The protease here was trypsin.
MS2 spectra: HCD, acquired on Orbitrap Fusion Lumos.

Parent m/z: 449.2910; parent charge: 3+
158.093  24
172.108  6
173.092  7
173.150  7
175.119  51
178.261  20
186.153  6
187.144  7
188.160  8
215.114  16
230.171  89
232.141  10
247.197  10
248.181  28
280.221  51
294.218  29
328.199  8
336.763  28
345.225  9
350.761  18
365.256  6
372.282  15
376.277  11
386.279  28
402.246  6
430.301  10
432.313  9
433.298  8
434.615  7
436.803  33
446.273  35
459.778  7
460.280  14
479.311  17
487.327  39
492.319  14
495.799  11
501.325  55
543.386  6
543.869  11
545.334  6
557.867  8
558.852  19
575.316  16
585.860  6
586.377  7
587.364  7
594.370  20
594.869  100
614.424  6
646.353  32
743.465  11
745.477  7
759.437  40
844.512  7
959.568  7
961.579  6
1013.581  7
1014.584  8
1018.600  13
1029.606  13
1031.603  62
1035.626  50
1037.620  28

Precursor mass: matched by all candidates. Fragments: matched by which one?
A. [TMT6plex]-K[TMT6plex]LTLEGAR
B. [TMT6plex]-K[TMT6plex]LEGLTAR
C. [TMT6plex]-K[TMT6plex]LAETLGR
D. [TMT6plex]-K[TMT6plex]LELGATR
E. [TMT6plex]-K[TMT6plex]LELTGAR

Option C: [TMT6plex]-K[TMT6plex]LAETLGR. Matched fragment ions of the b and y series: 6 for A, 7 for B, 13 for C, 6 for D and 6 for E.

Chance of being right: 0.99
Fragment ions:
230.171 → whole tag
501.325 → b5++
175.119 → y1
759.437 → y7
446.273 → y4
646.353 → y6
294.218 → b1++
386.279 → b3++
158.093 → y1-NH3
350.761 → b2++
215.114 → y2-NH3
575.316 → y5
492.319 → b5-H2O++
232.141 → y2
345.225 → y3
557.867 → b6++
328.199 → y3-NH3
586.377 → b7++